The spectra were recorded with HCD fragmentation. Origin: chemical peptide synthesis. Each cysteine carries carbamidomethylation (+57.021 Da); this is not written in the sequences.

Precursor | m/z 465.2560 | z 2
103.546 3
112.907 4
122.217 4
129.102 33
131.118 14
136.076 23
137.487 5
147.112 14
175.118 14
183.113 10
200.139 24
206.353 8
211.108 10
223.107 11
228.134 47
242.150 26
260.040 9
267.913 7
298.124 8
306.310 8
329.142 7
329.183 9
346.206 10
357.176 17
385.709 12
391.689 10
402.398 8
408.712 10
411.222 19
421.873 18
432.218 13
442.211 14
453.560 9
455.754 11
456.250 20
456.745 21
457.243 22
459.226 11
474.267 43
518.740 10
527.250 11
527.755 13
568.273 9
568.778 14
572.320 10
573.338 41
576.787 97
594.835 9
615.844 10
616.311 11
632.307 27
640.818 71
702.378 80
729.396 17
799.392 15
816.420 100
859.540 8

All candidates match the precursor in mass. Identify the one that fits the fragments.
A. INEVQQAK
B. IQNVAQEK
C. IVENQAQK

Selected: A, INEVQQAK. The number of matched b and y ions is 10 for A, 4 for B and 6 for C.

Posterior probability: 99%
Annotated peaks:
  816.420 y7
  702.378 y6
  228.134 b2
  474.267 y4
  573.338 y5
  129.102 y1-H2O
  200.139 a2
  457.243 y4-NH3
  456.745 p-NH3++
  456.250 b4
  357.176 b3
  799.392 y7-NH3
  147.112 y1
  211.108 b2-NH3
  408.712 y7++
  346.206 y3
  329.183 a3